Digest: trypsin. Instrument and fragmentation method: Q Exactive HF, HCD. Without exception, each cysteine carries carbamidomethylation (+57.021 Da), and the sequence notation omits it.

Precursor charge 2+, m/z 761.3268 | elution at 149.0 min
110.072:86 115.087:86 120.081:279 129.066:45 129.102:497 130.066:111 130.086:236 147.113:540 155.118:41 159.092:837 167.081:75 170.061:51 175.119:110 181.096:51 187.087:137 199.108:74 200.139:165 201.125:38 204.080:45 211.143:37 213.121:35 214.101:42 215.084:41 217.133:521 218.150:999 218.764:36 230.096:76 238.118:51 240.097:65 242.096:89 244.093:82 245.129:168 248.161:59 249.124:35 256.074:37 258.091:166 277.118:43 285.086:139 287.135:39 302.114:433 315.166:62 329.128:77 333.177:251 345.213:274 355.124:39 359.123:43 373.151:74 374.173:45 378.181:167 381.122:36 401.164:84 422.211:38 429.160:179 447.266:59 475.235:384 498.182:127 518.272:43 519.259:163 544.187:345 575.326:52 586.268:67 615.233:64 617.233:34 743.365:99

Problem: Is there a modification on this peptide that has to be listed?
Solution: Negative.

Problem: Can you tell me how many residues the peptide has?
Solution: Its length is 12 residues.

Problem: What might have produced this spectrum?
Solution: {"PFEQDDWEPCAK": "98%"}

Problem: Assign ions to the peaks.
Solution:
- 120.081: imm(F)
- 129.102: y1-H2O
- 130.086: y1-NH3
- 147.113: y1
- 159.092: imm(W)
- 200.139: y2-H2O
- 201.125: y2-NH3
- 217.133: a2
- 218.150: y2
- 230.096: int. PC-CO
- 244.093: int. QD
- 245.129: b2
- 249.124: int. FE-CO
- 258.091: int. PC
- 277.118: int. FE
- 302.114: int. DW
- 329.128: int. PCA
- 359.123: int. QDD
- 374.173: b3
- 378.181: y3
- 475.235: y4
- 586.268: y5-H2O

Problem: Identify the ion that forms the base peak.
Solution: m/z 218.150 = y2; the last 2 residues (AK), charge 1+.

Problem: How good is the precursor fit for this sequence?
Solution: Calc. m/z 761.3194, error +9.8 ppm.

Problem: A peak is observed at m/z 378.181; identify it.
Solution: m/z 378.181: y3, the last 3 residues (CAK), charge 1+.

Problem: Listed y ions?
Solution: y1, y2, y3 and y4.